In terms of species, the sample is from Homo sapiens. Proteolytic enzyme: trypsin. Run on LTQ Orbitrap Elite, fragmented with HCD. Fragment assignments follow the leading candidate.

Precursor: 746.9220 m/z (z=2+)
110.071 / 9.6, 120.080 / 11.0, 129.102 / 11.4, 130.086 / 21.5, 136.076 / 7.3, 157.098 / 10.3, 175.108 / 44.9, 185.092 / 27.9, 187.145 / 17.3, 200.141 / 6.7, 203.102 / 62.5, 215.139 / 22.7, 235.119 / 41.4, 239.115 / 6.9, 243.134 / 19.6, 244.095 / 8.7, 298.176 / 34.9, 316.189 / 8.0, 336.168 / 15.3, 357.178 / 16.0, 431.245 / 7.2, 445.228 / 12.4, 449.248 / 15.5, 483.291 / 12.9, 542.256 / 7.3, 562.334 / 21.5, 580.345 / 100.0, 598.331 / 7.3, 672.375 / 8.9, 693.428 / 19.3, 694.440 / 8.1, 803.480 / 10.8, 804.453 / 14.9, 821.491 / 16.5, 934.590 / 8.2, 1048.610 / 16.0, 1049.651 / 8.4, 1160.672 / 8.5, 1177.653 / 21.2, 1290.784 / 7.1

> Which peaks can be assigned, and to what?
483.291 → y_4
580.345 → y_5
693.428 → y_6
821.491 → y_7
1048.610 → y_9
1177.653 → y_10
203.102 → b_2
316.189 → b_3
445.228 → b_4
562.334 → y_5-H2O
803.480 → y_7-H2O
804.453 → y_7-NH3
185.092 → b_2-H2O
298.176 → b_3-H2O
672.375 → b_12-H2O++
175.108 → a_2
187.145 → int(TI-CO)
215.139 → int(TI)
235.119 → int(PH)
239.115 → int(HT)
243.134 → int(IE)
244.095 → int(EN)
336.168 → int(PHT)
357.178 → int(IEN)
449.248 → int(LPHT)
110.071 → Imm-H

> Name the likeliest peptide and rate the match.
TTIENIQLPHTLL (prob. 0.99)